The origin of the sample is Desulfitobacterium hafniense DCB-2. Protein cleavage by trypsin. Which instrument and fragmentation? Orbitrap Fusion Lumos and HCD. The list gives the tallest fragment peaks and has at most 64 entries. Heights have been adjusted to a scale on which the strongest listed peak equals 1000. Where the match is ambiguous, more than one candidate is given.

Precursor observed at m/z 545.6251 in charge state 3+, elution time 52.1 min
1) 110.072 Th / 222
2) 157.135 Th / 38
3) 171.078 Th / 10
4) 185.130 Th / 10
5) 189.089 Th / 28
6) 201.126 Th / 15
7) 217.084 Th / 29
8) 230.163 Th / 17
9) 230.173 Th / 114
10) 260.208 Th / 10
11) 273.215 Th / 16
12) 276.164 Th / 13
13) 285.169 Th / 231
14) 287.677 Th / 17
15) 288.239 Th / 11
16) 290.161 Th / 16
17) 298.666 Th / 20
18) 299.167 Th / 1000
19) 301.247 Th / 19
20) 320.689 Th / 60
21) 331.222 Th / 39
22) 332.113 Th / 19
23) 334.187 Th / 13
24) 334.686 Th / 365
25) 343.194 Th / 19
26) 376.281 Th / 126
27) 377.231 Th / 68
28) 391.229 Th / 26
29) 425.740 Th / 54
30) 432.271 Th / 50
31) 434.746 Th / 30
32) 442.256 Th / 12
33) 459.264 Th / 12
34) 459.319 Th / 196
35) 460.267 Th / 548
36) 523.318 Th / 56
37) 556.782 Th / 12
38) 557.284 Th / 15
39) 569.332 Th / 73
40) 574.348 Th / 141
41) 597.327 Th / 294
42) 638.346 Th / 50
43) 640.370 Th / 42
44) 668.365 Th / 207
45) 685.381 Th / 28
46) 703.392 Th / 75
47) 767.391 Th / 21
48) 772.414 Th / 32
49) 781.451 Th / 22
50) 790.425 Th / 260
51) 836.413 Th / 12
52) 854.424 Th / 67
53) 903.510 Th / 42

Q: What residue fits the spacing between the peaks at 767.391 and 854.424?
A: The gap equals 87.033 and corresponds to serine (S), which has a residue mass of 87.032.

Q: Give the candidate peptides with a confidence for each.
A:
1) [TMT6plex]-TEHAISEDM[Oxidation]K[TMT6plex]	0.99

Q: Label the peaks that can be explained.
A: 376.281 (y(1)), 523.318 (y(2)), 638.346 (y(3)), 767.391 (y(4)), 854.424 (y(5)), 331.222 (b(1)), 460.267 (b(2)), 597.327 (b(3)), 299.167 (b(3)²⁺), 668.365 (b(4)), 334.686 (b(4)²⁺), 781.451 (b(5)), 391.229 (b(5)²⁺), 434.746 (b(6)²⁺), 556.782 (b(8)²⁺), 459.319 (y(2)-CH4SO), 574.348 (y(3)-CH4SO), 703.392 (y(4)-CH4SO), 790.425 (y(5)-CH4SO), 836.413 (y(5)-H2O), 903.510 (y(6)-CH4SO), 442.256 (b(2)-H2O), 290.161 (b(3)-H2O²⁺), 425.740 (b(6)-H2O²⁺), 432.271 (a(2)), 569.332 (a(3)), 640.370 (a(4)), 157.135 (internal AI-CO), 185.130 (internal AI), 189.089 (internal SE-CO), 201.126 (internal IS), 217.084 (internal SE), 332.113 (internal SED), 110.072 (imm(H)), 230.173 (cleaved tag), 557.284 (b(8)²⁺ isotope)

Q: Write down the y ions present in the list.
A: y1, y2, y3, y4 and y5.